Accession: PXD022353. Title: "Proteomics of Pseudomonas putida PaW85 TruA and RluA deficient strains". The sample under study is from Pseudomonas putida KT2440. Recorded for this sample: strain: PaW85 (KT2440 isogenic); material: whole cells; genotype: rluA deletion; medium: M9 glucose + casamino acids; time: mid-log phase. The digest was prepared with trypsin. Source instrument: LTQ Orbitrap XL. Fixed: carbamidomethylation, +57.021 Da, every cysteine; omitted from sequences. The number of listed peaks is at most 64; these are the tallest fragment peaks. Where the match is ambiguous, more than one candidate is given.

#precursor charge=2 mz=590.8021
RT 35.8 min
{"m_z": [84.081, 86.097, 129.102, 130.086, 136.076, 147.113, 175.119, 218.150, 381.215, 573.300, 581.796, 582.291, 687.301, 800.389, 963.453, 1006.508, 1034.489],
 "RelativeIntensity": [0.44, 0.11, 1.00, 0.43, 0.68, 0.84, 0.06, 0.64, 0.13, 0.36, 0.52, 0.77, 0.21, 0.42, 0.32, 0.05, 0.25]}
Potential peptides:
* QSERGEIYAK - fairly high, 90%
Backbone bonds with an ion: 4 of 9 | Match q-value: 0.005 | Neutral mass: 1179.590 Da | Order taken from the database: Q1-E6
Annotated peaks: 84.08: imm K-NH3, 86.10: imm L/I, 129.10: y1-H2O, 130.09: y1-NH3, 136.08: imm Y, 147.11: y1, 218.15: y2, 381.22: y3, 581.80: p-H2O++, 582.29: p-NH3++, 687.30: b6, 800.39: b7, 963.45: b8, 1034.49: b9